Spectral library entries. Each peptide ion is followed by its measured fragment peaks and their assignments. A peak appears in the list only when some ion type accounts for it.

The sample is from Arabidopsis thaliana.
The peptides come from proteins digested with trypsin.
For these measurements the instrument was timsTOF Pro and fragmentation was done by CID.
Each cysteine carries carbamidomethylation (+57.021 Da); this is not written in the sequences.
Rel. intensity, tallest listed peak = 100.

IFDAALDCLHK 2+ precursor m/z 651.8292
233.165 13 a2
256.168 11 int. AAL
284.176 34 y2
371.199 12 int. DAAL
376.193 17 b3
500.262 6 b5-H2O
518.269 6 b5
557.292 18 y4
672.316 29 y5
785.412 70 y6
856.438 19 y7
927.475 49 y8
1024.518 9 y9-H2O
1042.512 100 y9
1189.576 68 y10
ID confidence: 99%